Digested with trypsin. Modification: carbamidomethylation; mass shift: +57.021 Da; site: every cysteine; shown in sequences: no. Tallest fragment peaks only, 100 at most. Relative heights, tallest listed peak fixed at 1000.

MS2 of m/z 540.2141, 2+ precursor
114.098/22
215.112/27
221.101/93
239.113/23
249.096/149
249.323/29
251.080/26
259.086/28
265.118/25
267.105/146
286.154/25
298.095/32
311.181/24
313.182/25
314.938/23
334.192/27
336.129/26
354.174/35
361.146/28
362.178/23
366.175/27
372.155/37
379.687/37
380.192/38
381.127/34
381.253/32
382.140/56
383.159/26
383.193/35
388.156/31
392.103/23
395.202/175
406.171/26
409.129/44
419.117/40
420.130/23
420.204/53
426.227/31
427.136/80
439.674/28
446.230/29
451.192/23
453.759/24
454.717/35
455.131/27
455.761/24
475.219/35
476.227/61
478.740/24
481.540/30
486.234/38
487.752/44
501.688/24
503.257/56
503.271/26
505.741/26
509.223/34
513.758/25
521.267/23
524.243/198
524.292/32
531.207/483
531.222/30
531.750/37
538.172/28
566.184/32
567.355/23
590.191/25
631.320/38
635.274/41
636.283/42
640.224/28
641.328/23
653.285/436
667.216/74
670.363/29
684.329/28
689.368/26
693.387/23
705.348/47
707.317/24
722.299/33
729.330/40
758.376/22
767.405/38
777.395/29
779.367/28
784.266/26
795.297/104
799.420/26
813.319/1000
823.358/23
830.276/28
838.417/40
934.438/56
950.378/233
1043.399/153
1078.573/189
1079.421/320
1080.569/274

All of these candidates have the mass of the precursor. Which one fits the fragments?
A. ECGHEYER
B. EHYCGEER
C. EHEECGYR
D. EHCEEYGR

D.

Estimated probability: 0.99
Labelled peaks:
mz,ion
813.319,y6
531.207,parent-H2O²⁺
653.285,y5
1079.421,parent
950.378,y7
524.243,y4
395.202,y3
249.096,b2-H2O
267.105,b2
795.297,y6-H2O
427.136,b3
667.216,b5-H2O
409.129,b3-H2O
635.274,y5-H2O
298.095,int. HC
830.276,b6-H2O
538.172,b4-H2O
215.112,y2-NH3
239.113,a2